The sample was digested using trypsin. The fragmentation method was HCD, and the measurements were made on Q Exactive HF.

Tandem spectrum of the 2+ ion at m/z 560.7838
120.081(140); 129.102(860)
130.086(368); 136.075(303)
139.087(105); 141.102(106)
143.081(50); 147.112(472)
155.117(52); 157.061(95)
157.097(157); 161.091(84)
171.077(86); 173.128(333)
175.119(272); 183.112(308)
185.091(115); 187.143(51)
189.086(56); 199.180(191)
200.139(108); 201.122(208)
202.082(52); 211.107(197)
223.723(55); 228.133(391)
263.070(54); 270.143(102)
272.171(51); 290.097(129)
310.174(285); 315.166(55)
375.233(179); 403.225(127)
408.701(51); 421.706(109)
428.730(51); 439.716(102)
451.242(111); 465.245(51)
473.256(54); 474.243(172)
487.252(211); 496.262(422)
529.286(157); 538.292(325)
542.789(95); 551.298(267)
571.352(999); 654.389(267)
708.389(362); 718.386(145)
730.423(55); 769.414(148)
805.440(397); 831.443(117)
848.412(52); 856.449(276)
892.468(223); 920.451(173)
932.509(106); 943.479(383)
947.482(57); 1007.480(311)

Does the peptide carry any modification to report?
Yep: oxidation on M5.

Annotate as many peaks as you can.
173.128  a2
175.119  y1
183.112  b2-H2O
201.122  b2
270.143  b3-H2O
290.097  int SSD
375.233  y3
408.701  y7-NH3²⁺
571.352  y5
654.389  y6-CH4SO
718.386  y6
769.414  y7-CH4SO
856.449  y8-CH4SO
920.451  y8
943.479  y9-CH4SO
1007.480  y9

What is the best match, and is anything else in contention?
#1 ISSDM[Oxidation]PVSLR | confident, 99%

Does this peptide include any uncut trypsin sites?
No missed cleavages.

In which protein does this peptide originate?
RING finger protein 17 (Rnf17, Q99MV7), residues 656 to 665.